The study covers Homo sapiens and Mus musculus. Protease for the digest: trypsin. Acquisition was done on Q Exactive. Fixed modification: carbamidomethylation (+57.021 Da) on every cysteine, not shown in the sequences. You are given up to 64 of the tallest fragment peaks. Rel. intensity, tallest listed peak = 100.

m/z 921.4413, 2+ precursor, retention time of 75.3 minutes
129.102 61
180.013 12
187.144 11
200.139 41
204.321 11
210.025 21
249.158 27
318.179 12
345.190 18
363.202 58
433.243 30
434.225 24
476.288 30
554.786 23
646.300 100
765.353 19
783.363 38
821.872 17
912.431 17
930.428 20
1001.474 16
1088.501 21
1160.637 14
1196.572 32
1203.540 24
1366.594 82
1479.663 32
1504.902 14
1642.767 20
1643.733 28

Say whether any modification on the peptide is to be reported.
Negative.

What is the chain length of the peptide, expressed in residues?
Length: 16 residues.

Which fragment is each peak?
129.102 → y1-18
200.139 → b2
345.190 → b3-18
363.202 → b3
434.225 → y4
476.288 → b4
646.300 → y6
765.353 → y7-18
783.363 → y7
821.872 → y14(2+)
912.431 → b8
930.428 → y8
1001.474 → y9
1088.501 → y10
1196.572 → b10
1203.540 → y11
1366.594 → y12
1479.663 → y13
1642.767 → y14

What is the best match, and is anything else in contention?
AKYIYDSAFHPDTGEK
Certainty: firm, 99%
Also possible: nothing close

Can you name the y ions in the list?
y4, y6, y7, y8, y9, y10, y11, y12, y13 and y14.

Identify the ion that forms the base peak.
m/z 646.300 is identified as y6, representing the last 6 residues (PDTGEK), charge 1+.

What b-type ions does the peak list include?
b2, b3, b4, b8 and b10.

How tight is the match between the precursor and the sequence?
Theory gives m/z 921.4389; the error is then +2.6 ppm.